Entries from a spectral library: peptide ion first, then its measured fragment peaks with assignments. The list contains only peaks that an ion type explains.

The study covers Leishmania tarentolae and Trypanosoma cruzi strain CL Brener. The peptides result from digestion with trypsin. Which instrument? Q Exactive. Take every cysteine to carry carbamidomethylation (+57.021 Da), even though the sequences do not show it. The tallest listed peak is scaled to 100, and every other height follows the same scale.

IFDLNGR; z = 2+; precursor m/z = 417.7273
721.368 / 12 "y(6)", 574.296 / 31 "y(5)", 459.270 / 18 "y(4)", 376.188 / 3 "b(3)", 346.185 / 5 "y(3)", 329.157 / 3 "y(3)-NH3", 261.161 / 4 "b(2)", 233.166 / 27 "a(2)",
120.081 / 33 "immonium F", 86.097 / 100 "immonium L/I"
Estimated probability: 95%

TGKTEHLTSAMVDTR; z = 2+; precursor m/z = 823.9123
1371.661 / 36 "b(13)", 1360.654 / 15 "y(12)", 1353.643 / 6 "b(13)-H2O", 1259.611 / 17 "y(11)", 1256.644 / 4 "b(12)", 1157.560 / 4 "b(11)", 1130.566 / 35 "y(10)", 1026.528 / 5 "b(10)",
993.504 / 40 "y(9)", 975.488 / 1 "y(9)-H2O", 955.480 / 3 "b(9)", 880.421 / 47 "y(8)", 868.455 / 7 "b(8)", 850.440 / 2 "b(8)-H2O", 814.908 / 16 "parent-H2O++", 779.373 / 17 "y(7)",
773.386 / 2 "y(14)++", 767.406 / 21 "b(7)", 749.402 / 2 "b(7)-H2O", 744.880 / 9 "y(13)++", 739.412 / 5 "a(7)", 692.342 / 6 "y(6)", 680.827 / 5 "y(12)++", 654.324 / 16 "b(6)",
636.309 / 2 "b(6)-H2O", 626.328 / 8 "a(6)", 621.304 / 4 "y(5)", 565.786 / 4 "y(10)++", 517.262 / 10 "b(5)", 499.252 / 5 "b(5)-H2O", 490.265 / 2 "y(4)", 481.241 / 2 "internal TEHL",
391.196 / 2 "y(3)", 388.219 / 8 "b(4)", 368.156 / 4 "internal TEH", 352.198 / 5 "internal HLT", 287.172 / 7 "b(3)", 276.167 / 100 "y(2)", 269.162 / 1 "b(3)-H2O", 259.141 / 2 "y(2)-NH3",
251.151 / 2 "internal HL", 186.124 / 4 "internal GK", 175.119 / 5 "y(1)"
Estimated probability: 99%